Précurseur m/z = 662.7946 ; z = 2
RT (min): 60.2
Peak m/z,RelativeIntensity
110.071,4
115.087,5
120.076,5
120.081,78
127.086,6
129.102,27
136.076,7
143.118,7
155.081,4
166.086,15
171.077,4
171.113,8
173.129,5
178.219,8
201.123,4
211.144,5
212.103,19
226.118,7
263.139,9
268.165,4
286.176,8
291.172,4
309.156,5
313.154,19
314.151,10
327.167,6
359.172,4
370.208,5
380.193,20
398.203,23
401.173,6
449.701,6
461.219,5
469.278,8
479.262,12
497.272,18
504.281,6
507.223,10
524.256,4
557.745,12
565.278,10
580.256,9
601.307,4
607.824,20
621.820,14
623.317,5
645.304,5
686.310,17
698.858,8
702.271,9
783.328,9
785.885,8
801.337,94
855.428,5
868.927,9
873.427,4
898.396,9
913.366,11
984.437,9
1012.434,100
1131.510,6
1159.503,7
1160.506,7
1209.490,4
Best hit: VADREDDPNFF
Conf.: very high
Alternatives: none close
Calculated monoisotopic mass: 1323.5731 Da
Precursor mass error: +1.1 ppm
Intensity explained: 55%
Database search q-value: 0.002
Neutral mass: 1323.575 Da
Order taken from the database: V1-A2, D3-D6
Interpreted peaks: 1012.434: b9, 801.337: b7, 120.081: imm F, 212.103: int PN, 313.154: y2, 686.310: b6, 166.086: y1, 507.223: y4-NH3, 898.396: b8, 984.437: a9, 783.328: b7-H2O, 580.256: b10++, 171.113: b2, 1160.506: b10 13C, 143.118: a2, 1159.503: b10, 401.173: b7++, 1131.510: a10, 449.701: b8++, 524.256: y4, 359.172: int PNF

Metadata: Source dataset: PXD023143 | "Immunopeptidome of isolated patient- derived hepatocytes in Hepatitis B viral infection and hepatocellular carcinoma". Source species: Homo sapiens. Experimental condition: extract: HLA-I bound peptides (immunoprecipitation). Digestion enzyme: none used. Acquisition details: instrument Orbitrap Fusion Lumos, fragmentation HCD.